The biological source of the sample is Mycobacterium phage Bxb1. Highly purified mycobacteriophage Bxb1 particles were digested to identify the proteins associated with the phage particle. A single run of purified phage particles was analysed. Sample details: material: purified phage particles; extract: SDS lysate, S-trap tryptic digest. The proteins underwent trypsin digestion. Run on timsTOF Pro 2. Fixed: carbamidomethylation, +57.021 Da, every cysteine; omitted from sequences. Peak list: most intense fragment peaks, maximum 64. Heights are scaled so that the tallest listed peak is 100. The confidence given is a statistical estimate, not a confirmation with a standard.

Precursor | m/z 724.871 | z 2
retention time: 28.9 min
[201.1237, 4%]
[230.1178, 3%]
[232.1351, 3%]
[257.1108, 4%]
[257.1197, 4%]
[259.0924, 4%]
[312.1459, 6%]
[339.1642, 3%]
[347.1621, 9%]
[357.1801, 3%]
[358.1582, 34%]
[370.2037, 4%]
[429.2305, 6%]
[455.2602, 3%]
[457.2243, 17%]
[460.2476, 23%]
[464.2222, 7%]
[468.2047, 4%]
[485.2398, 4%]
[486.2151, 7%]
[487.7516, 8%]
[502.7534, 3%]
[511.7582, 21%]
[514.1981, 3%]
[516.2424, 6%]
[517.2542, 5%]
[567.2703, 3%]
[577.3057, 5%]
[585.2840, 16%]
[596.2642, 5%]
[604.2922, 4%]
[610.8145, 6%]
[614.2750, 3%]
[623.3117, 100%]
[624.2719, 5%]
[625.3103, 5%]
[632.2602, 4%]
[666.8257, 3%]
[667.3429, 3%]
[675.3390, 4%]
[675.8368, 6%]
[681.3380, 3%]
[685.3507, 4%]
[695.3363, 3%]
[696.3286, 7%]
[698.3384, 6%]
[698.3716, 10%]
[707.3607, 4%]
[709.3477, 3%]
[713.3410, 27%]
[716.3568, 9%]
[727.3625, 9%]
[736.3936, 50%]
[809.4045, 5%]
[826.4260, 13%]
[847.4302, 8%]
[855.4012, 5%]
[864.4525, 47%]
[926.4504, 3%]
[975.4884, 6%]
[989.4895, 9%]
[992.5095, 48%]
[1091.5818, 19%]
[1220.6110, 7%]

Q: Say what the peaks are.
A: y2 (232.14), y3 (347.16), y4 (460.25), y5 (623.31), y6 (736.39), y7 (864.45), y8 (992.51), y9 (1091.58), y10 (1220.61), y10++ (610.81), y11++ (675.34), b3 (358.16), b4 (457.22), b5 (585.28), b6 (713.34), b7 (826.43), b8 (989.49), y7-NH3 (847.43), y8-NH3 (975.49), y8-H2O++ (487.75), y11-NH3++ (666.83), b5-H2O (567.27), b6-H2O (695.34), b7-NH3 (809.40), a2 (201.12), a4 (429.23), a6 (685.35), prec-NH3++ (716.36), EE internal (259.09), QQI internal (370.20), EEVQ internal (486.22), y11++ iso1 (675.84)

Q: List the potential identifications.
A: VEEVQQIYIDGR - 99%

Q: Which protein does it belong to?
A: Minor tail protein (23, Q9B098), residues 268 to 279.

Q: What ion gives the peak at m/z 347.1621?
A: m/z 347.1621 is assigned as y3, that is, the last 3 residues (DGR), charge 1+.